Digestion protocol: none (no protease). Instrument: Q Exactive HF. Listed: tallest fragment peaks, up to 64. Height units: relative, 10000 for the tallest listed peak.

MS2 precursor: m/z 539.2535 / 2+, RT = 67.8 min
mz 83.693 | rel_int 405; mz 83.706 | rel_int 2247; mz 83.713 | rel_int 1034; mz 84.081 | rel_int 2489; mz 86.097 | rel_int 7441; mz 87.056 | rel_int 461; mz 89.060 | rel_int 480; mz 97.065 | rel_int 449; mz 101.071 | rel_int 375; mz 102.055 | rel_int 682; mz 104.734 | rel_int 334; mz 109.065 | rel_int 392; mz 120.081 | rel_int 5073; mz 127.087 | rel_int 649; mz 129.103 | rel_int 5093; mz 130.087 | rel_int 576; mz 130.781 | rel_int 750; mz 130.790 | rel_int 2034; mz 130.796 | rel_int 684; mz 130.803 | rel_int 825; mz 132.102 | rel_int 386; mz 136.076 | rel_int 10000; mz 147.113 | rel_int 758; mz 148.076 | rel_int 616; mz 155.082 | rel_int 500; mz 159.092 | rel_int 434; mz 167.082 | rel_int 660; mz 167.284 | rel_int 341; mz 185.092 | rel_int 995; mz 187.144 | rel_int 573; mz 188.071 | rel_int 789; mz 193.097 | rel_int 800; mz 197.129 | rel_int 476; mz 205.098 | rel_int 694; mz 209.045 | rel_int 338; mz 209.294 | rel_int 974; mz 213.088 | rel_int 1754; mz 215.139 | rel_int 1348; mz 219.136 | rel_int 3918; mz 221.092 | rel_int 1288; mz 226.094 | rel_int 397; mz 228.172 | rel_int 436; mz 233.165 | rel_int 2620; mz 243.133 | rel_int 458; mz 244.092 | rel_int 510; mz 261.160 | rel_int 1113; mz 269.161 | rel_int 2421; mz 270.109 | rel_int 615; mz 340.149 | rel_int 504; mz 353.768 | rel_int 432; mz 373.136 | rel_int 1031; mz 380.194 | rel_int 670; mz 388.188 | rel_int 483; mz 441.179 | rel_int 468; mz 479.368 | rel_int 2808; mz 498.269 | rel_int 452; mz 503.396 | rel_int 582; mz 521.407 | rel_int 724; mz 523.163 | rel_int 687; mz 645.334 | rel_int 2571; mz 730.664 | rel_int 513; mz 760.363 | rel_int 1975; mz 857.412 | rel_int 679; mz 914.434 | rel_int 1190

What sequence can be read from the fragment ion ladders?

Precursor neutral mass is 1076.492 Da (m/z 539.2535, charge state 2+).

We read the y series from the C-terminus, starting from water plus a proton (19.018):
y1 132.102: +113.084 = L/I
y2 269.161: +137.059 = H
y4 498.269: +229.108 = a gap consistent with Q + T
y5 645.334: +147.065 = F
y6 760.363: +115.029 = D
y7 857.412: +97.049 = P
y8 914.434: +57.022 = G
Delta (MH+ - last y): 163.07 = Y

Reading, N- to C-terminus: YGPDF[229.108]HL (unresolved stretches are given as masses). L = Leu or Ile.

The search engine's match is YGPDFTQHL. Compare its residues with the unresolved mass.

TQ accounts for the 229.108 gap (calc. 229.106).
Peptide mass: 1076.493 Da (calculated).

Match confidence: 0.99
Ions assigned: 132.102 y1 +L; 269.161 y2 +H; 498.269 y4 +TQ; 645.334 y5 +F; 760.363 y6 +D; 857.412 y7 +P; 914.434 y8 +G; 221.092 b2 +YG; 380.194 y3-NH3; 193.097 a2; 127.087 internal GP-CO; 155.082 internal GP; 185.092 internal PD-CO; 213.088 internal PD; 270.109 internal GPD; 86.097 imm(L/I); 101.071 imm(Q); 120.081 imm(F); 136.076 imm(Y)